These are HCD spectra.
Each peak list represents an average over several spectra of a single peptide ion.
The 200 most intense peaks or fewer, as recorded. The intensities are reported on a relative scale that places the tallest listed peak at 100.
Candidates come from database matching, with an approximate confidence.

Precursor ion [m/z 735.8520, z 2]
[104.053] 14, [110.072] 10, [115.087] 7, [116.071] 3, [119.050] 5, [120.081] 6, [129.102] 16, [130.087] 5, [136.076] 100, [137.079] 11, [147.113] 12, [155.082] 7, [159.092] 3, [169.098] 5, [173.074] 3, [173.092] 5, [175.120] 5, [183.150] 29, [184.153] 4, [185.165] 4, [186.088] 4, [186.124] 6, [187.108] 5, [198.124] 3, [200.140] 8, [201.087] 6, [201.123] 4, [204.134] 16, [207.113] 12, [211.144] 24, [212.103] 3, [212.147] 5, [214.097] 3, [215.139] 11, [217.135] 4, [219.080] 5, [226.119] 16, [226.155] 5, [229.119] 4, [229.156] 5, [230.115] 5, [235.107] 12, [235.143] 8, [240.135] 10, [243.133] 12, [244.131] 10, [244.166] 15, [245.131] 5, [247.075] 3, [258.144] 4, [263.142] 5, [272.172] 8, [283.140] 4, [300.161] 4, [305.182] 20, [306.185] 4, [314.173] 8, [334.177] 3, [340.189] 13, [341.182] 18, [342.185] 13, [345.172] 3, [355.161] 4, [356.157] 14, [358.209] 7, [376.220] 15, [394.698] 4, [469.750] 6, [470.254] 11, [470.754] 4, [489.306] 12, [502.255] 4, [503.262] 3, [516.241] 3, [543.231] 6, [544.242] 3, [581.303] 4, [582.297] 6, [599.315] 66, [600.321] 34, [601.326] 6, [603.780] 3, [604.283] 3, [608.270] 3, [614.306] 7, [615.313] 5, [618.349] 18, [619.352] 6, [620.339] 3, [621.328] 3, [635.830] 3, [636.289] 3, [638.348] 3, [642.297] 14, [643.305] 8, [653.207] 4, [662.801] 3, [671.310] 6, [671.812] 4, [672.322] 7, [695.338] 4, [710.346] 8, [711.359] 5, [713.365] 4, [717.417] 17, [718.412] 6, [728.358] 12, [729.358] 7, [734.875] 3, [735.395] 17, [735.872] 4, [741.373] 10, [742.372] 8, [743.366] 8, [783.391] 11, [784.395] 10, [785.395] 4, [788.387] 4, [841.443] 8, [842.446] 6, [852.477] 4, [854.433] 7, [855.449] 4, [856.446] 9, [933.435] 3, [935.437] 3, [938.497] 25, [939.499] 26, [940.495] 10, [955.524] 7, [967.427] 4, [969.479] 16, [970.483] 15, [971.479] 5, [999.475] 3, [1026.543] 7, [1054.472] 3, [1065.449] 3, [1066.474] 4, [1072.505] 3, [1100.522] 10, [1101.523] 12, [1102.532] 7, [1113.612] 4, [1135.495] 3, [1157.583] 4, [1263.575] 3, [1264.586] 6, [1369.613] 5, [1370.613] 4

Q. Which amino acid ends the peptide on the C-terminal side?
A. K (lysine).

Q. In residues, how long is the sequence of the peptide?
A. Length: 14 residues.

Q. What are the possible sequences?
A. VCAYVDCVELATGK
Est. probability: 99%

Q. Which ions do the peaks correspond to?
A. 147.113 y1+, 204.134 y2+, 305.182 y3+, 376.220 y4+, 489.306 y5+, 618.349 y6+, 717.417 y7+, 129.102 y1-H2O+, 130.087 y1-NH3+, 186.124 y2-H2O+, 187.108 y2-NH3+, 358.209 y4-H2O+, 212.103 int(ATG-H2O), 230.115 int(ATG), 314.173 int(ELA), 334.177 int(AYV), 136.076 immonium Y, 137.079 immonium Y M+1, 306.185 y3+ M+1, 619.352 y6+ M+1, 718.412 y7+ M+1

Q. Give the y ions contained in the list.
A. y1, y2, y3, y4, y5, y6 and y7.